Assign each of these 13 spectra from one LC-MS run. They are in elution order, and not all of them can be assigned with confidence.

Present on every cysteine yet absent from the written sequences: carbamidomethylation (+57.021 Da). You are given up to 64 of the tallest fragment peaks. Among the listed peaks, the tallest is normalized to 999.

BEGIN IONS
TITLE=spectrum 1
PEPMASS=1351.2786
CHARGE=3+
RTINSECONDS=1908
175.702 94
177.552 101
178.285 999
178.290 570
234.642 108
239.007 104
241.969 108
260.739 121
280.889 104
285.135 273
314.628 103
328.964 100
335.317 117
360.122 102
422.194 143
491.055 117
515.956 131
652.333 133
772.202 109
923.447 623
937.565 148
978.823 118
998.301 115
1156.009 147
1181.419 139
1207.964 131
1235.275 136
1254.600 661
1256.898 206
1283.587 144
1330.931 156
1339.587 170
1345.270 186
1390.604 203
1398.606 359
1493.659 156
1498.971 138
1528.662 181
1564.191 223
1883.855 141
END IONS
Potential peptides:
* FHHISTDEVYGDLHSTDDFFTETTPYAPSSPYSASK with an M+2 precursor: 60%
* anything else: 40%
Peak assignments:
1254.600 → y12
923.447 → y9
1398.606 → b24++
285.135 → b2
1564.191 → b27++
1528.662 → b26++
422.194 → b3
652.333 → y6

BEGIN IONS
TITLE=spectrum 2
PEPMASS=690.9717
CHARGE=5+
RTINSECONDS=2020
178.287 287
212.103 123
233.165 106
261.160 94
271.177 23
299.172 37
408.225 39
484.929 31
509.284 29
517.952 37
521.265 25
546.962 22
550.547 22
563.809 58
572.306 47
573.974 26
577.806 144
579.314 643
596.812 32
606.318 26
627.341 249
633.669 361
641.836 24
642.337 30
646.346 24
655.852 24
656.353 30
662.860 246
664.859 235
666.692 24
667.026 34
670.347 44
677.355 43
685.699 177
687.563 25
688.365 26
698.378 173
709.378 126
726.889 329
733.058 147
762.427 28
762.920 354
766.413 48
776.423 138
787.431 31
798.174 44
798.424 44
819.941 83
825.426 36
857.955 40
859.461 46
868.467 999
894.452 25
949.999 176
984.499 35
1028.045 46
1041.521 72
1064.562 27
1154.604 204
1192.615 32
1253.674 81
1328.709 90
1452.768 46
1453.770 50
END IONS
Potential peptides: unknown

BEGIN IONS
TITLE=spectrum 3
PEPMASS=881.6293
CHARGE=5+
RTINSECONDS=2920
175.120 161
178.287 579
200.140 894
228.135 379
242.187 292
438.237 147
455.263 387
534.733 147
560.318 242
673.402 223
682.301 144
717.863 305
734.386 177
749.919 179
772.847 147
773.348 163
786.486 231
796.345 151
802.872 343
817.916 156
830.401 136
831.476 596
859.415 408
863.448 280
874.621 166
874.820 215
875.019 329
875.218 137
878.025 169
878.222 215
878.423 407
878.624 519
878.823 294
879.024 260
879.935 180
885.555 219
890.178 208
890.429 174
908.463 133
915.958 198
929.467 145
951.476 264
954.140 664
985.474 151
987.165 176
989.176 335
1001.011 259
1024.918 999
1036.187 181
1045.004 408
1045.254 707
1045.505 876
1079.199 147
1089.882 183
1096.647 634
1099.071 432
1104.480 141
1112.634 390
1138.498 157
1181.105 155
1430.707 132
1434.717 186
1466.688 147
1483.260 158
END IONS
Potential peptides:
* HVANMENANSTEFVPDCKYPVVALITEWRDEN(deam)GNVEVR: 55%
* HVANMENANSTEFVPDCKYPVVALITEWRDENGN(deam)VEVR: 15%
* anything else: 30%
Peak assignments (best match):
954.140 → y24+++
878.624 → p-NH3^5 M+2
1099.071 → y19++
859.415 → y14++
878.423 → p-NH3^5 M+1
802.872 → y13++
878.823 → p-NH3^5 M+3
951.476 → y16++
1001.011 → y17++
878.222 → p-NH3^5
915.958 → y15++
1036.187 → y26+++
987.165 → y25+++
878.025 → p-H2O^5
773.348 → b14++ M+1
175.120 → y1
796.345 → b7
534.733 → b10++
772.847 → b14++
1079.199 → y27+++
682.301 → b6
1104.480 → b19++
1430.707 → y24++

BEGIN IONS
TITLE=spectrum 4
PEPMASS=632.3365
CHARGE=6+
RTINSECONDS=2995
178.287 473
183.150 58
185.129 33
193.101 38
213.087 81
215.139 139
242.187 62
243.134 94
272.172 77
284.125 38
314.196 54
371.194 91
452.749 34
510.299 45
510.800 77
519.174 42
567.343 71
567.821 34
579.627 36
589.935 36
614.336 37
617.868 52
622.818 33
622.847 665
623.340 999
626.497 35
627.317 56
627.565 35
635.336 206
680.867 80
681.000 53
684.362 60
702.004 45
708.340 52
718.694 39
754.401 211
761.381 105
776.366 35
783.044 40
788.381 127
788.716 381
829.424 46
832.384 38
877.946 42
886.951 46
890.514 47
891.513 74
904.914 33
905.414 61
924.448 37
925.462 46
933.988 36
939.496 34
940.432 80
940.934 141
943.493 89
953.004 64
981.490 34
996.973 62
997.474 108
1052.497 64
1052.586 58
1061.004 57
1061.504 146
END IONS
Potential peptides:
* ELEKLENSLGGIKDMGGLPDALFVIDADHEHIAIK with an M+1 precursor: 55%
* anything else: 45%
Peak assignments:
754.401 → y13++
635.336 → y17+++
215.139 → a2
243.134 → b2
943.493 → y17-H2O++
680.867 → y12++
242.187 → y2-H2O
925.462 → b8-H2O
829.424 → b15++
933.988 → b18-H2O++
622.818 → y11-NH3++

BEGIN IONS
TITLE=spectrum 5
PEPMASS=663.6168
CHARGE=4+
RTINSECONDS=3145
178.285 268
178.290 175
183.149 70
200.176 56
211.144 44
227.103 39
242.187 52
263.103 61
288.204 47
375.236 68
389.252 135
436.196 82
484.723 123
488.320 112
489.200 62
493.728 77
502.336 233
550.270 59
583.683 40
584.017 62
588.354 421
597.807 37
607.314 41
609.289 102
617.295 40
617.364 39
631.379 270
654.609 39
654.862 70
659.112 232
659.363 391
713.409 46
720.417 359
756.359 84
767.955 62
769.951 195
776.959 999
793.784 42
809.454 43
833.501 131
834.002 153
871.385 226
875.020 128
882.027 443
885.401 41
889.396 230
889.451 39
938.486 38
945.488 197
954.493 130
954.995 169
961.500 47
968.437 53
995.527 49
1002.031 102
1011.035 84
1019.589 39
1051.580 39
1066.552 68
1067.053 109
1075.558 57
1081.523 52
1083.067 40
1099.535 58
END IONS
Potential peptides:
* E(me)EKPEFDPILLRPVDDLELTVR(me): 10%
* EE(me)KPEFDPILLRPVDDLELTVR(me): 10%
* EEKPE(me)FDPILLRPVDDLELTVR(me): 10%
* anything else: 70%
Peak assignments (best match):
776.959 → y13++
882.027 → y15++
588.354 → y15+++
659.363 → p-NH3++++
720.417 → y12++
631.379 → y5
502.336 → y4
659.112 → p-H2O++++
889.396 → b7
871.385 → b7-H2O
945.488 → b16-H2O++
954.995 → b16++ M+1
834.002 → y14++ M+1
389.252 → y3
833.501 → y14++
954.493 → b16++
484.723 → b8-H2O++
1067.053 → b18-NH3++
609.289 → b5-H2O
1002.031 → b17-H2O++
756.359 → b6-H2O
1011.035 → b17++
436.196 → b7-H2O++
493.728 → b8++
654.862 → y11-H2O++
183.149 → internal PI-CO
1066.552 → b18-H2O++
767.955 → y13-H2O++
489.200 → internal PEFD
263.103 → internal FD
550.270 → b9++
1099.535 → b9
1075.558 → b18++
968.437 → b8-H2O
1081.523 → b9-H2O
288.204 → y2
211.144 → internal PI
793.784 → y20+++
227.103 → internal PE
597.807 → b10-H2O++

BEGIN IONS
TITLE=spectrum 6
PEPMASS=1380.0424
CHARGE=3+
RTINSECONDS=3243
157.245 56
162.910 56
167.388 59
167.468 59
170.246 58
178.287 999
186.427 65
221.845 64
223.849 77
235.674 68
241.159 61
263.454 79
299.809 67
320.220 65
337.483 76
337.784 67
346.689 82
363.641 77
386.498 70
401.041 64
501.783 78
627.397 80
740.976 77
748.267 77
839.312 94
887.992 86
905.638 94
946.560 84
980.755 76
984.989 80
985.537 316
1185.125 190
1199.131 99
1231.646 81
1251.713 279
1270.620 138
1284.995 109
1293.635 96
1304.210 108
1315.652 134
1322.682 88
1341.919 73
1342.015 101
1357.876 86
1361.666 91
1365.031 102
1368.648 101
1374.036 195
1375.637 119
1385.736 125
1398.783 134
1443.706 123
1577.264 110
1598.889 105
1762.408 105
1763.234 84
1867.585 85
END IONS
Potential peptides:
* GLDSNKDQSYFLYTLSHEQ(deam)IAQSLFPVGELEKPQVR: 25%
* GLDSNKDQSYFLYTLSHEQIAQ(deam)SLFPVGELEKPQVR: 15%
* GLDSNKDQSYFLYTLSHEQIAQSLFPVGELEKPQVR with an M+1 precursor: 15%
* anything else: 45%
Peak assignments (best match):
1251.713 → y11
1374.036 → p-H2O+++
1270.620 → b22++
1398.783 → y12
1385.736 → y24++
1284.995 → y33+++
1304.210 → y23++
1598.889 → y14
1762.408 → y30++
1368.648 → b12
1361.666 → b24-H2O++
627.397 → y5

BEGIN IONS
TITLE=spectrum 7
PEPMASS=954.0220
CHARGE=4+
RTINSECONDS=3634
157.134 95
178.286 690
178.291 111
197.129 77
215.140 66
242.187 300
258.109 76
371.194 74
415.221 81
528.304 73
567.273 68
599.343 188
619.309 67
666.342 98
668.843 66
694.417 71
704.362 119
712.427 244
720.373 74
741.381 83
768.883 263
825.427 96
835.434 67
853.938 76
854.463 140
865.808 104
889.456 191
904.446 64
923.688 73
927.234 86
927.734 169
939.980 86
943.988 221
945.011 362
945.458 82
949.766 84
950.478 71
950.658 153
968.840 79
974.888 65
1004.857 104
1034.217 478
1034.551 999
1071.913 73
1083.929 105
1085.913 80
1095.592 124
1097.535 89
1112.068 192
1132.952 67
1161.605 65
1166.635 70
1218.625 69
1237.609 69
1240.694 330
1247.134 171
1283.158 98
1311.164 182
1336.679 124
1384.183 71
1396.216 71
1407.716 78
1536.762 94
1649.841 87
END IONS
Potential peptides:
* ITEALAIPVIGIGAGNVTDGQILVM(ox)HDAFGITGGHIPK with an M+1 precursor: 85%
* anything else: 15%
PTMs: oxidation on M25
Monoisotopic mass: 3811.0342 Da
Protein's organism: Escherichia coli
Peak assignments:
1034.551 → y31+++ M+1
1034.217 → y31+++
712.427 → b7
1112.068 → y21++
599.343 → b6
1311.164 → y26++
1247.134 → y24++
1095.592 → y33+++
415.221 → b4
968.840 → y29+++
197.129 → b2-H2O
528.304 → b5
1071.913 → y32+++
694.417 → b7-H2O
1396.216 → y28++
1218.625 → y23++
215.140 → b2
1161.605 → y22++

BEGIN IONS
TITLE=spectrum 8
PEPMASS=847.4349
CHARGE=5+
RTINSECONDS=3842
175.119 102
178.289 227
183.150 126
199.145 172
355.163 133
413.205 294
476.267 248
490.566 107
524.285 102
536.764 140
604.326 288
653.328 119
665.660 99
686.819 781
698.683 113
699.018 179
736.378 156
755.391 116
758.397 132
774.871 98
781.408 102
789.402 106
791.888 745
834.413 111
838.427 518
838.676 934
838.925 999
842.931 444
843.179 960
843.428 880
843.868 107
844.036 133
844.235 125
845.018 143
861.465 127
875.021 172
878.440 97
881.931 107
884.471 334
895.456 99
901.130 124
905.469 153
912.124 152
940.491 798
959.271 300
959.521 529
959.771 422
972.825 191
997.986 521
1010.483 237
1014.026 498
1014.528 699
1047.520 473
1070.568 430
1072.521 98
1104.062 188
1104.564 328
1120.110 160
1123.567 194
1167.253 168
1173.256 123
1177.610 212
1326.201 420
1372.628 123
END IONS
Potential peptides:
* HEHQLIDAQN(deam)GQPLPTVDVIFPIVHGTLGEDGSLQGMLR: 80%
* HEHQLIDAQNGQ(deam)PLPTVDVIFPIVHGTLGEDGSLQGMLR: 5%
* anything else: 15%
Protein's organism: Escherichia coli
Peak assignments (best match):
940.491 → y18++
686.819 → b12++
791.888 → b14++
1014.528 → y19++ M+1
997.986 → b18++
1014.026 → y19++
1047.520 → b19++
1070.568 → y20++
1326.201 → y25++
884.471 → y25+++
1104.564 → b20++ M+1
413.205 → internal PTVD
604.326 → y5
476.267 → y4
1104.062 → b20++
699.018 → b19+++ M+1
1120.110 → y21++
736.378 → b20+++
536.764 → b9++
844.036 → p-NH3^5
758.397 → b6
861.465 → y8
844.235 → p-NH3^5 M+1
1372.628 → b12
698.683 → b19+++
490.566 → b13+++
881.931 → b16-H2O++
175.119 → y1
665.660 → b18+++
1072.521 → b9

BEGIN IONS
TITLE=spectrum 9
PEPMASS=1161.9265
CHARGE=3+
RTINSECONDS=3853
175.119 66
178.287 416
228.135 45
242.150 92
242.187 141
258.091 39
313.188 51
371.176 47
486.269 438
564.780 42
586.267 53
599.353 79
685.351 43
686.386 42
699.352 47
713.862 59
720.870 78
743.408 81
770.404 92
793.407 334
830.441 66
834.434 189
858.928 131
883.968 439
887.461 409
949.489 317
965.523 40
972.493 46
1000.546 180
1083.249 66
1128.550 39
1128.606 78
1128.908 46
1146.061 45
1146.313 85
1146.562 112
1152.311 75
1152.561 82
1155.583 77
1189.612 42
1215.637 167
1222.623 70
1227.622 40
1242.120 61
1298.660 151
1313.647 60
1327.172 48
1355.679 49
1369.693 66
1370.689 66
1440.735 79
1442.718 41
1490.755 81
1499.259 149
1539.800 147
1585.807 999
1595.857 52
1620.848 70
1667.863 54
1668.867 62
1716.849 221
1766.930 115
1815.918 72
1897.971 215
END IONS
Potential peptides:
* LQAPLAAHYGAEFAVQVMPCLSQIGSGSLPVDR with an M+1 precursor: 99%
PTMs: only the fixed ones
Monoisotopic mass: 3481.7486 Da
Protein's organism: Escherichia coli
Peak assignments:
1585.807 → y15
883.968 → b17++
486.269 → y4
887.461 → y9
793.407 → y15++
949.489 → b18++
1716.849 → y16
1897.971 → b18
834.434 → b16++
1000.546 → y10
1215.637 → y12
1298.660 → b24++
1499.259 → b29++
1539.800 → b15
858.928 → y16++
1766.930 → b17
242.150 → b2
770.404 → b15++
1490.755 → b29-NH3++
743.408 → y7
1440.735 → b14
599.353 → y5
1128.606 → y11
720.870 → b14++
1155.583 → p-H2O+++
1815.918 → y17
1222.623 → b12
1370.689 → b26++
830.441 → y8
1369.693 → b13
175.119 → y1
1668.867 → b16 M+1
1242.120 → b23++
1667.863 → b16
586.267 → internal PCLSQ
313.188 → b3
1327.172 → b25++
371.176 → internal PCL
699.352 → internal PCLSQI
972.493 → y18++
228.135 → internal VQ
685.351 → b13++
686.386 → y6
1442.718 → b28++
965.523 → b9
258.091 → internal PC

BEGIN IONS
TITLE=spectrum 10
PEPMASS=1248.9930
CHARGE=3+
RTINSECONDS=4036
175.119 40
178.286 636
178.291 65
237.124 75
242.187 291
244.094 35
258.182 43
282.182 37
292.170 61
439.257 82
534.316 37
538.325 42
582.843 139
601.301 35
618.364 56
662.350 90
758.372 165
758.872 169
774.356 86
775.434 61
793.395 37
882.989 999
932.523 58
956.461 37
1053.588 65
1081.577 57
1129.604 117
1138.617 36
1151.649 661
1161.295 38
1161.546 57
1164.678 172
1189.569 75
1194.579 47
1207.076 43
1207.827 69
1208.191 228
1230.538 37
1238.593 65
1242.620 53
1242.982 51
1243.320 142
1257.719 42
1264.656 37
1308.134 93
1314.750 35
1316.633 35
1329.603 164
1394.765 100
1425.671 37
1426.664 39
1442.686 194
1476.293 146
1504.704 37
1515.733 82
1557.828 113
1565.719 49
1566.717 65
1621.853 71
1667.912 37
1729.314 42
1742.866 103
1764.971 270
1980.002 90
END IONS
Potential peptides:
* LSVMAQYYCNVIPVLEVPPSAFTPPPKVDSAVVR with an M+1 precursor: 90%
PTMs: only the fixed ones
Monoisotopic mass: 3742.9467 Da
Protein's organism: Escherichia coli
Peak assignments:
882.989 → y17++
1151.649 → y22++
1764.971 → y17
1208.191 → y23++
1442.686 → b12
1164.678 → y11
1329.603 → b11
1476.293 → y27++
1243.320 → p-NH3+++ M+1
582.843 → y11++
1557.828 → y28++
1394.765 → y26++
1980.002 → b17
439.257 → internal PVLE
1621.853 → y29++
1053.588 → y20++
932.523 → y18++
1242.982 → p-NH3+++
538.325 → internal PVLEV
1257.719 → y24++
175.119 → y1
1426.664 → b12-NH3 M+1
956.461 → b8
793.395 → b7
1425.671 → b12-NH3
1667.912 → y16
534.316 → y10++
282.182 → b3-H2O
1230.538 → b10
601.301 → internal PPSAFT
1314.750 → y25++

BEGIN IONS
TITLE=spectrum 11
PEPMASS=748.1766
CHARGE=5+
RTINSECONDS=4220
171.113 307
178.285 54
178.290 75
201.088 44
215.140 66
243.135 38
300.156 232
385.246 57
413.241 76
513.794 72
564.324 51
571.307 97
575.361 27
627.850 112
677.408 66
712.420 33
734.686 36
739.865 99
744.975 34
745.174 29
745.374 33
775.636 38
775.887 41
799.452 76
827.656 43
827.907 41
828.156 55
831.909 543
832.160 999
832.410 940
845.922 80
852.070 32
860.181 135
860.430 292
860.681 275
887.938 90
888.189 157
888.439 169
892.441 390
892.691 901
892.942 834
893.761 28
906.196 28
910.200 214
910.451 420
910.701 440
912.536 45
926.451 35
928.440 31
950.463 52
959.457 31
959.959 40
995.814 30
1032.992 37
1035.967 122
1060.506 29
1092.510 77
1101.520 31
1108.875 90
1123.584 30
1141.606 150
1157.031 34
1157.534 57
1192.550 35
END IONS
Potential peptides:
* VAEIPELHAVSEFIHFACTSEDIN(deam)NLSHALMLK: 70%
* VAEIPELHAVSEFIHFACTSEDINN(deam)LSHALMLK: 20%
Protein's organism: Escherichia coli
Peak assignments (best match):
171.113 → b2
300.156 → b3
1141.606 → y10
627.850 → y11++
571.307 → y10++
1108.875 → y29+++
1092.510 → y19-H2O++
413.241 → b4
799.452 → y7
513.794 → y9++
385.246 → a4
950.463 → y17-H2O++
912.536 → y8
959.959 → y17++ M+1
1032.992 → y18++
734.686 → y19+++
926.451 → y24+++
712.420 → y6
1101.520 → y19++
959.457 → y17++
995.814 → y26+++
575.361 → y5

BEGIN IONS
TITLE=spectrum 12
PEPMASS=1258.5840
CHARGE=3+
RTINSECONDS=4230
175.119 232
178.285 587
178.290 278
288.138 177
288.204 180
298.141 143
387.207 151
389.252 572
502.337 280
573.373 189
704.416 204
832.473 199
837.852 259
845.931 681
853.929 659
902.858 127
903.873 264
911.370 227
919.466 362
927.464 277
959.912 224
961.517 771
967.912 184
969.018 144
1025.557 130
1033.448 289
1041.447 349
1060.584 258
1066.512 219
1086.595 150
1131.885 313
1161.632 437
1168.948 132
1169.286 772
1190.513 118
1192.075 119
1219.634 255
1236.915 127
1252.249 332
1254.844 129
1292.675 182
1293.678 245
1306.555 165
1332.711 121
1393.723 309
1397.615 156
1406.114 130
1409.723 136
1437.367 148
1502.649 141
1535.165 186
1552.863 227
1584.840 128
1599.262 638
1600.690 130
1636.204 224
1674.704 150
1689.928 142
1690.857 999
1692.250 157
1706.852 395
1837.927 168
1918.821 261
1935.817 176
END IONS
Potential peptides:
* GVMVLDDEDRENEGDM(ox)IFPAETMTVEQMALTIR with an M+2 precursor: 98%
PTMs: oxidation on M16
Monoisotopic mass: 3770.7147 Da
Protein's organism: Escherichia coli
Peak assignments:
1690.857 → y15
961.517 → y8
845.931 → y15++
389.252 → y3
1161.632 → y10
919.466 → y16++
1041.447 → b18++
1252.249 → p-NH3+++
1393.723 → y12
502.337 → y4
837.852 → b15++
1060.584 → y9
1293.678 → y11 M+1
175.119 → y1
911.370 → b16++
704.416 → y6
832.473 → y7
573.373 → y5
967.912 → b17++
1292.675 → y11
288.204 → y2
288.138 → b3
1837.927 → y16
1692.250 → b30++
1397.615 → b25-NH3++
387.207 → b4
1674.704 → b15
298.141 → internal PAE
1502.649 → b13
1406.114 → b25++
902.858 → b16-NH3++

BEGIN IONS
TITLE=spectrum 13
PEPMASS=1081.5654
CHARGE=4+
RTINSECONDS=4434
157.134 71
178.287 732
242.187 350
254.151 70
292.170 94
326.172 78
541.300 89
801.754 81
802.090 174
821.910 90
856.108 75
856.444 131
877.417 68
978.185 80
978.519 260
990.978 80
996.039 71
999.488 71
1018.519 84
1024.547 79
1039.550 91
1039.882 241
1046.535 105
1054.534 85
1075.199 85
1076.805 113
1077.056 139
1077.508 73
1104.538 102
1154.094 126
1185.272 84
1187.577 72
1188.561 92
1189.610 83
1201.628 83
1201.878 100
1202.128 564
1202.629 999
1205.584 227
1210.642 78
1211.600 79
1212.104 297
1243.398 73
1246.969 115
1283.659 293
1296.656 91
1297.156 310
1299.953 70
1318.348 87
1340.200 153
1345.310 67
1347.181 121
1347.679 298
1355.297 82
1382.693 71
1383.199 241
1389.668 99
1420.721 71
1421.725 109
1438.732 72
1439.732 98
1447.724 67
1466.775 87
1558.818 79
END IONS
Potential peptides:
* AIENLTQGNYTPSPGVIYPTLDFLQEQSLITIREEEGGK with an M+2 precursor: 60%
* anything else: 40%
Peak assignments:
1202.629 → y21++ M+1
1202.128 → y21++
1283.659 → y22++
978.519 → y26+++ M+1
1039.882 → y28+++ M+1
1205.584 → b11
802.090 → y21+++ M+1
1340.200 → y23++
1077.056 → p-NH3++++ M+1
856.444 → y22+++ M+1
1076.805 → p-NH3++++
1046.535 → y18++
1104.538 → b10
1389.668 → b13
1188.561 → b11-NH3
1039.550 → y28+++
541.300 → b5
1466.775 → y26++
1018.519 → y9
801.754 → y21+++
978.185 → y26+++
1558.818 → y28++
856.108 → y22+++
1187.577 → b11-H2O
157.134 → a2
254.151 → internal PGV

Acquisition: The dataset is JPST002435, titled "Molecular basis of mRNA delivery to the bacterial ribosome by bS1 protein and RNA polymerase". The sample material stems from Escherichia coli. The study examines how the 30S ribosomal subunit is recruited to mRNAs by ribosomal protein bS1 and RNA polymerase, combining cryo-EM, single-molecule fluorescence and whole-cell cross-linking mass spectrometry. These runs are peptide size-exclusion fractions of one cross-linked E. coli sample enriched by RNA polymerase (RpoB) pull-down, each injected once or twice. Conditions of this sample: fraction: peptide SEC fraction 5. Proteins were cut into peptides with trypsin. Mass spectrometer Orbitrap Fusion Lumos, fragmentation HCD.